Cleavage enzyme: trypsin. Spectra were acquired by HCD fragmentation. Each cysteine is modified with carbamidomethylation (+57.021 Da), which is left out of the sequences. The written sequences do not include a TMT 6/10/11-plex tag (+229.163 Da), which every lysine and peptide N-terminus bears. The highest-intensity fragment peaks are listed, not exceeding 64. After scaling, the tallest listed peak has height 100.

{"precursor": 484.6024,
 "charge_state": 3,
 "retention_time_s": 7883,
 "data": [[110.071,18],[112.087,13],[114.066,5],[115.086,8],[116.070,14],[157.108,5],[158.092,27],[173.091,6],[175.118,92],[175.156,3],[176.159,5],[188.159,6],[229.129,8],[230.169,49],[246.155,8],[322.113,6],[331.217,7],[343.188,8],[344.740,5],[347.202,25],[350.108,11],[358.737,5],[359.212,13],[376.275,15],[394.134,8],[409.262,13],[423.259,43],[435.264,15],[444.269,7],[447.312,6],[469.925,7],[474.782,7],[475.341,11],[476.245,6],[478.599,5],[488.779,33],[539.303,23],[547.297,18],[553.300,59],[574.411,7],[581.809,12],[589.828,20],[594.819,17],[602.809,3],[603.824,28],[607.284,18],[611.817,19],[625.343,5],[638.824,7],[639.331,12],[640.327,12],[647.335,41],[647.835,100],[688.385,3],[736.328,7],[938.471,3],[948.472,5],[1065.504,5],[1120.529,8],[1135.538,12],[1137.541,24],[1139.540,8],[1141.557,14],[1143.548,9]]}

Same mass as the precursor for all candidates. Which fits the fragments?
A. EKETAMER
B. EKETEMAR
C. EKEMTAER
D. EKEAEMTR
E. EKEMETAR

Answer E: EKEMETAR. Matched ions (b and y): 7 for A, 9 for B, 10 for C, 7 for D and 13 for E.

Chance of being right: 99%
Annotation: {"R-NH3 immonium": 112.087, "y1-H2O": 157.108, "y1-NH3": 158.092, "int TA": 173.091, "y1": 175.118, "y2-NH3": 229.129, "whole tag": 230.169, "y2": 246.155, "a1": 331.217, "y3": 347.202, "b2++": 358.737, "b1": 359.212, "b3++": 423.259, "y4": 476.245, "precursor-H2O+++": 478.599, "b4++": 488.779, "y7++": 547.297, "b5++": 553.300, "b6-H2O++": 594.819, "b6++": 603.824, "y5": 607.284, "y6": 736.328}